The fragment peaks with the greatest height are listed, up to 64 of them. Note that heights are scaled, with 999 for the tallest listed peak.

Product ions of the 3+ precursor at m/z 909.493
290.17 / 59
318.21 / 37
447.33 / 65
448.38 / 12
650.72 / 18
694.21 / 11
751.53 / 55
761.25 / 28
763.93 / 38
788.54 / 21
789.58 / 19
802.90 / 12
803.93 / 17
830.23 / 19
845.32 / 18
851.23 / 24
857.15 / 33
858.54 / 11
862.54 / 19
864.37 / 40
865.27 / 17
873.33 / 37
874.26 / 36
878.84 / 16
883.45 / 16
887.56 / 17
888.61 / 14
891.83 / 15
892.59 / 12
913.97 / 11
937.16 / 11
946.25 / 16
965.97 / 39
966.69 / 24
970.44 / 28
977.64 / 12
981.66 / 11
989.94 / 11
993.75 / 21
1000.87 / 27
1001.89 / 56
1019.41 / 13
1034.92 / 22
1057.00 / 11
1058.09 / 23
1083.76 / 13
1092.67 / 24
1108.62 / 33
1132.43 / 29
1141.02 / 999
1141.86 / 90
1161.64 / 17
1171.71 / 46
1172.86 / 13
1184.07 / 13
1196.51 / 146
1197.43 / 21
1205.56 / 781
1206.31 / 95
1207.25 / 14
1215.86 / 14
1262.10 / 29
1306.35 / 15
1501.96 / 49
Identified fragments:
  1171.71 y11
  763.93 y14 2+ +NIK
  864.37 y16 2+ +TV
  970.44 y18 2+ +IV
  1034.92 y19 2+ +E
  1141.02 y21 2+ +PD
  1205.56 y22 2+ +E
  1262.10 y23 2+ +I
  318.21 b2 +(cam)-FI
  447.33 b3 +E
  788.54 b6 +PDE
  1196.51 y22-H2O 2+
  290.17 a2
  448.38 b3 iso1
  1172.86 y11 iso1
Proposed sequence: (cam)-FIEPDEIVTVNIKPAVDQSVQSLK
Estimated confidence: 85%
Modifications: carbamidomethylation on the N-terminus
Formula: C122H200N30O40
Theoretical neutral mass: 2725.4538 Da
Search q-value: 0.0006
Source protein: NH(3)-dependent NAD(+) synthetase (nadE, A6QIE0)
Residues whose order the peaks leave open: P4-D5, I7-V8, T9-V10, N11-K13, P14-K24

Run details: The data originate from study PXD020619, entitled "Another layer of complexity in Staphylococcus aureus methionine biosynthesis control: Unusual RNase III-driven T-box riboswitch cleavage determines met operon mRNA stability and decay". The sample material stems from Staphylococcus aureus subsp. aureus str. Newman. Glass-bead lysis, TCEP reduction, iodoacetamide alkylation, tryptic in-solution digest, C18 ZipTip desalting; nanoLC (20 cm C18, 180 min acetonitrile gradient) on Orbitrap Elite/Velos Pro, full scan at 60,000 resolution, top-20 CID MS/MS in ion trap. Conditions of this sample: strain: Newman; material: cells; medium: chemically defined medium without methionine; treatment: methionine addition after methionine deprivation; dose: 10 mM methionine; time: 240 min after methionine addition; method: Orbitrap Elite, label-free. Proteolysis was carried out with trypsin. Dissociation method: CID. Fragment masses are of low resolution, good to about 0.5 m/z.